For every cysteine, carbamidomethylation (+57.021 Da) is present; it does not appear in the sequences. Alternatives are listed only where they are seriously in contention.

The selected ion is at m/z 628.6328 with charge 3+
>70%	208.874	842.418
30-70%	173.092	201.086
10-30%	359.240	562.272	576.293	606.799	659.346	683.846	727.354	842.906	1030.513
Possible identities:
1. AETESHQAAGDKANDAIR, probability 0.90
Chemical formula: C75H122N26O31
Mass error: -0.2 ppm
Matched intensity: 70%
Backbone bonds with an ion: 6 of 17
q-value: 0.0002
Protein match: Glutamate dehydrogenase (RAM_35035, A0A9R0UC81)
Residues: 1151-1168
Taxon: Amycolatopsis mediterranei
Observed mass: 1882.877 Da
Order taken from the database: A1-E2, T3-E4, H6-A8, A9-K12, A13-D15, A16-R18
Matched peaks: a2 173.092; b2 201.086; y3 359.240; y12-NH3(2+) 606.799; y6 659.346; y13(2+) 683.846; y14(2+) 727.354; y16(2+) 842.418; y10 1030.513

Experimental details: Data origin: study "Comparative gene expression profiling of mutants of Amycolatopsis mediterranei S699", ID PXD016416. The sample is from Amycolatopsis mediterranei S699. Sample conditions: material: cells. The peptides result from digestion with trypsin. For these measurements the instrument was Q Exactive.